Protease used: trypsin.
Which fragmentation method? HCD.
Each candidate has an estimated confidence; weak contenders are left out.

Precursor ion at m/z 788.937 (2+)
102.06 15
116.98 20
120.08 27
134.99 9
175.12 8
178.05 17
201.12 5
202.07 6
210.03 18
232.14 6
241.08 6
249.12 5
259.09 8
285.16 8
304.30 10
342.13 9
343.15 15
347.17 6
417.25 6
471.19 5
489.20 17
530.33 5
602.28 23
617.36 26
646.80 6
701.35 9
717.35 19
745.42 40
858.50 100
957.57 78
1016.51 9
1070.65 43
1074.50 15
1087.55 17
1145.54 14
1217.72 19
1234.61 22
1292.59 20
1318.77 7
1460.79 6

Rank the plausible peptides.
{"EETFLVLQSLLER": "high, 99%"}

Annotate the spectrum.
[(102.06, "a1"), (120.08, "imm(F)"), (175.12, "y1"), (201.12, "internal SL"), (241.08, "b2-H2O"), (249.12, "internal TF"), (259.09, "b2"), (342.13, "b3-H2O"), (417.25, "y3"), (489.20, "b4-H2O"), (530.33, "y4"), (602.28, "b5-H2O"), (617.36, "y5"), (701.35, "b6-H2O"), (745.42, "y6"), (858.50, "y7"), (957.57, "y8"), (1070.65, "y9"), (1217.72, "y10"), (1318.77, "y11")]

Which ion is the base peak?
The peak at m/z 858.50 is the ion y7, which here means the last 7 residues (LQSLLER), charge 1+.

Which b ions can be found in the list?
b2.